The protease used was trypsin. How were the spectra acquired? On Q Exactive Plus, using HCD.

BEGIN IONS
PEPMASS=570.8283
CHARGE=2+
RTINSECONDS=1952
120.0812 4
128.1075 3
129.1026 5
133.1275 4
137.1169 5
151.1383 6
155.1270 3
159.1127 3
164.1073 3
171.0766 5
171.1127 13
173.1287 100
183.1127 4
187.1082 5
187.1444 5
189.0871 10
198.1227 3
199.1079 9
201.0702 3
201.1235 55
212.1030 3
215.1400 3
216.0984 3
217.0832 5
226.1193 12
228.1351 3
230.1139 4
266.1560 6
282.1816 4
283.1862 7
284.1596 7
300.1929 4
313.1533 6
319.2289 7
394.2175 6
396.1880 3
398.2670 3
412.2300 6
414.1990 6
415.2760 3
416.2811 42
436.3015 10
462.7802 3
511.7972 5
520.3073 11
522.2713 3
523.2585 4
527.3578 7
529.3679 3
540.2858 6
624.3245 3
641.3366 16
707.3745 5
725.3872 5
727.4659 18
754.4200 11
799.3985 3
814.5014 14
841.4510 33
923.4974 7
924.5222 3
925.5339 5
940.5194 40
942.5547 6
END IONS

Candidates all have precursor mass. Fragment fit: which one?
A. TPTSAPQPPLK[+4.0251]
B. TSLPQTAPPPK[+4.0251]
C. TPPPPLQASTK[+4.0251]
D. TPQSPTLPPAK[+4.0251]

Answer: D

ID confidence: strong, 90%
Annotation:
mz,ion
416.2811,y4
727.4659,y7
814.5014,y8
171.1127,a2
520.3073,y10 2+
199.1079,b2
319.2289,y3
313.1533,internal PQS
151.1383,y1
942.5547,y9
414.1990,b4
725.3872,b7
707.3745,b7-H2O
925.5339,y9-NH3
511.7972,y10-NH3 2+
133.1275,y1-H2O
529.3679,y5
462.7802,y9-H2O 2+
396.1880,b4-H2O